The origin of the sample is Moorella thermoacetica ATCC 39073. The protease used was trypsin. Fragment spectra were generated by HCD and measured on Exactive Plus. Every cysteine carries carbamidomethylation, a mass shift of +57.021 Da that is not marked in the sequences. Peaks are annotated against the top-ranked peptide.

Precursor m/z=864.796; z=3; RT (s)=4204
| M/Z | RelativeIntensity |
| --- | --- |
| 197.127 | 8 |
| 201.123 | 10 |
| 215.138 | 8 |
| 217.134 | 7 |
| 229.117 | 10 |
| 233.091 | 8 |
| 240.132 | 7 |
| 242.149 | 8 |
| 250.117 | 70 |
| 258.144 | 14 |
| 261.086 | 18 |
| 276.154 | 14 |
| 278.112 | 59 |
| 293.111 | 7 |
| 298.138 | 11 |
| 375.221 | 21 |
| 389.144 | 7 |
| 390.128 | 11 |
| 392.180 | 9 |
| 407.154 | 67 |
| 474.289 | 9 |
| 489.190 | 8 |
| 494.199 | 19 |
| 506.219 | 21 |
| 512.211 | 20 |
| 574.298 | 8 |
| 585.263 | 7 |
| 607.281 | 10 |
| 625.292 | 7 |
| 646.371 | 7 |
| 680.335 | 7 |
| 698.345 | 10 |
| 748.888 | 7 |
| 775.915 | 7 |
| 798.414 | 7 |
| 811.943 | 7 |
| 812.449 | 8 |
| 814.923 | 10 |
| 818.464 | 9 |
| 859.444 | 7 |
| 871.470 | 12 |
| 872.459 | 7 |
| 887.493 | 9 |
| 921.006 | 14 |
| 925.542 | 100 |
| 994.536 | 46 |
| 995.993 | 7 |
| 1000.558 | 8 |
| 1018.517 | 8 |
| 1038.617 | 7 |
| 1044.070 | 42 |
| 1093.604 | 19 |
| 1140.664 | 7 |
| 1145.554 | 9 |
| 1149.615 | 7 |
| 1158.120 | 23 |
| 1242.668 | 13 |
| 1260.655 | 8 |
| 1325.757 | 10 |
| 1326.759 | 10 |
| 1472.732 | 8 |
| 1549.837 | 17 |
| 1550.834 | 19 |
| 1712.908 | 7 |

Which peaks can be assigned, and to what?
y2 at 276.154, y3 at 375.221, y4 at 474.289, y6 at 646.371, y8 at 818.464, y10 at 1018.517, y11^2+ at 574.298, y12 at 1260.655, y14 at 1472.732, y15^2+ at 814.923, y16^2+ at 871.470, y17^2+ at 921.006, y18^2+ at 994.536, y19^2+ at 1044.070, y20^2+ at 1093.604, y21^2+ at 1158.120, b2 at 278.112, b3 at 407.154, b4 at 506.219, y2-H2O at 258.144, y12-H2O at 1242.668, y21-NH3^2+ at 1149.615, b2-NH3 at 261.086, b3-H2O at 389.144, b3-NH3 at 390.128, b4-NH3 at 489.190, a2 at 250.117, EV-CO internal at 201.123, EV internal at 229.117, YE internal at 293.111, YEV internal at 392.180

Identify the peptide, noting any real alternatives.
NYEVVFVIRPDLEAEATTAVVEK (high, 90%)

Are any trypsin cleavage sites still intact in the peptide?
It has none.